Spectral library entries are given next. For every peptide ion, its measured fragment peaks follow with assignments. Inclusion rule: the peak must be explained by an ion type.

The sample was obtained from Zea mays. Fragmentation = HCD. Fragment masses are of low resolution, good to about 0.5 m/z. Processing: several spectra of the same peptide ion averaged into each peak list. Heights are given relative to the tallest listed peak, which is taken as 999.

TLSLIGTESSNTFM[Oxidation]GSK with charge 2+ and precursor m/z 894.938
peak(129.17, 396) [y1-H2O]
peak(147.05, 404) [y1]
peak(187.11, 607) [a2]
peak(215.13, 529) [b2]
peak(284.16, 740) [b3-H2O]
peak(302.13, 299) [b3]
peak(397.23, 725) [b4-H2O]
peak(415.35, 314) [b4]
peak(438.18, 286) [y4]
peak(585.43, 256) [b6 or y5]
peak(686.44, 224) [y6 or b7]
peak(788.08, 280) [y15++]
peak(800.53, 195) [y7]
peak(886.04, 237) [precursor-H2O++]
peak(974.56, 385) [y9]
peak(975.51, 179) [y9 13C]
peak(1103.69, 236) [b11 or y10]
peak(1204.69, 294) [y11 or b12]
peak(1261.62, 999) [y12]
peak(1262.59, 324) [y12 13C]
peak(1374.70, 328) [y13]
Estimated confidence: 0.99